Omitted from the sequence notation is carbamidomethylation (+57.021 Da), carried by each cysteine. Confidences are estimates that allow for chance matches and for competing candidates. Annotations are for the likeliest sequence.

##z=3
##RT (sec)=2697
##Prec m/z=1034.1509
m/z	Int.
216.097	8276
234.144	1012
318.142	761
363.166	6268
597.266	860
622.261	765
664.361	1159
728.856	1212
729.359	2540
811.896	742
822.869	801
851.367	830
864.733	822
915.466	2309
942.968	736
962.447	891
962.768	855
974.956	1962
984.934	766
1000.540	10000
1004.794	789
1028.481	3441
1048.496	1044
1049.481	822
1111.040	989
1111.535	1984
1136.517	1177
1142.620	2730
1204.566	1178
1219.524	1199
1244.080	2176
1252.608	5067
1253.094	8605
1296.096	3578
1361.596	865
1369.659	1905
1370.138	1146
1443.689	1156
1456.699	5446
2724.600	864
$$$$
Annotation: 234.144: y2 +SK, 664.361: y6, 915.466: y8 +NH, 1456.699: y13, 728.856: y13++, 1111.040: y20++, 1252.608: y23++ +PGE, 1369.659: y25++ +FS, 216.097: b2 +TN, 363.166: b3 +F, 597.266: b5 +FS, 822.869: b15++, 1296.096: b24++, 1244.080: y23-NH3++, 962.447: b18-H2O++, 1028.481: parent-NH3+++, 318.142: int. GPY, 622.261: int. PGEHSN, 1111.535: y20++ 13C
Hits: {"TNFFSPGEHSNPSNKPTVEDNHGPYISK": 0.90}
PTMs: none
Molecular formula: C136H198N38O46
Calculated mass: 3099.4322 Da
Explained intensity: 54%
Bonds covered: 9 of 27
Protein: Zinc finger protein 106 (ZNF106, Q9H2Y7)
Taxon: Homo sapiens
Precursor neutral mass: 3099.431 Da

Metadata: The biological source of the sample is Homo sapiens. The sample: method: label-free. Cleavage enzyme: trypsin. The peptide ions were fragmented by HCD.